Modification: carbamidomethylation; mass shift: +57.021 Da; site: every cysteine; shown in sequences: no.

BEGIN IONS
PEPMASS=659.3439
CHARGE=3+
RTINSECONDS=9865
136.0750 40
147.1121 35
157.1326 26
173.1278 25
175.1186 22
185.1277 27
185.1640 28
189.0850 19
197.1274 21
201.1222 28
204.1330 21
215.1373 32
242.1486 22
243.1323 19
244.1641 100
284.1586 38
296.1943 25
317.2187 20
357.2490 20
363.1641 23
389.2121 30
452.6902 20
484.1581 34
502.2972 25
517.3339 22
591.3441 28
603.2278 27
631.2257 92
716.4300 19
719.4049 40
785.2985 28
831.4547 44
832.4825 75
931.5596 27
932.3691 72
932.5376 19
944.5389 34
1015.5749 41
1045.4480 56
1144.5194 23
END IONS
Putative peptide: DACHFPGFLVLQSFLPK, 99%
Mods: only the fixed ones
Theoretical neutral mass: 1975.0026 Da
Precursor error: +3.7 ppm
Explained intensity: 52%
Backbone bonds with an ion: 11 of 16
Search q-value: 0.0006
From protein: WD repeat and FYVE domain-containing protein 3 (Wdfy3, Q6VNB8)
Taxon: Mus musculus
Peak identities:
147.1121 → y_1
244.1641 → y_2
357.2490 → y_3
591.3441 → y_5
719.4049 → y_6
832.4825 → y_7
931.5596 → y_8
484.1581 → b_4
631.2257 → b_5
785.2985 → b_7
932.3691 → b_8
1045.4480 → b_9
1144.5194 → b_10
603.2278 → a_5
242.1486 → int. LQ
363.1641 → int. QSF

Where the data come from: Material from Mus musculus was analysed. The sample was digested using trypsin. MS2 spectra: HCD, acquired on Q Exactive Plus.